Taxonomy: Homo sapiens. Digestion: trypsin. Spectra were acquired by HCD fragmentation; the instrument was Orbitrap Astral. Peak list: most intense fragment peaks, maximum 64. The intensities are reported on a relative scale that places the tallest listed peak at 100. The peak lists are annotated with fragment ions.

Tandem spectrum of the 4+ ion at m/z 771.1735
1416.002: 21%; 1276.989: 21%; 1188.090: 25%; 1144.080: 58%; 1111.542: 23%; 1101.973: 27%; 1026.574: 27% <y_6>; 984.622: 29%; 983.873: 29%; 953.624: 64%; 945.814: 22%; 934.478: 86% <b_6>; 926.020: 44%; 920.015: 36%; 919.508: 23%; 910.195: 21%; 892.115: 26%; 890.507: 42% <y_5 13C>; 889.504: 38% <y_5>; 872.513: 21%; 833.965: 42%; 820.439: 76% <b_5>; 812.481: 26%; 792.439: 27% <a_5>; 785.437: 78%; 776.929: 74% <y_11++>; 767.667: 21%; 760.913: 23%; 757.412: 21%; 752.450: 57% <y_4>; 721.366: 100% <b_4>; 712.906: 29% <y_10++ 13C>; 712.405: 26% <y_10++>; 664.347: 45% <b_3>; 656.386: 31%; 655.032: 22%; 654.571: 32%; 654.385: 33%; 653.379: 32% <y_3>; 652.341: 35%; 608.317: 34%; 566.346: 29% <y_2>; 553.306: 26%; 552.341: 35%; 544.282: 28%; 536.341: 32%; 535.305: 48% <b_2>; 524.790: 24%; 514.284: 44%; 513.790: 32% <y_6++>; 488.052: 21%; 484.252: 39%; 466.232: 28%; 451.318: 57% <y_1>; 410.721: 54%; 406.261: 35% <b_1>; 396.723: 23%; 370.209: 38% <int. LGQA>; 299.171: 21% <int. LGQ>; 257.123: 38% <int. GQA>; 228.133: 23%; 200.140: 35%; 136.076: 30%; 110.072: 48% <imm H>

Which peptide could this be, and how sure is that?
  (tmtpro)-TEEGVNLGQALLENGIIHHVSDK(tmtpro) - 0.99

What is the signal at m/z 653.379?
The m/z 653.379 peak is y_3, meaning the last 3 residues (SDK), charge 1+.

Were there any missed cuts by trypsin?
No site was missed.

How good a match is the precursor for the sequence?
By calculation the m/z is 771.1761, which means an error of -3.3 ppm.

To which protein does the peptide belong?
Phosphatidylinositol 3,4,5-trisphosphate-dependent Rac exchanger 1 protein (PREX1, Q8TCU6), residues 460 to 482.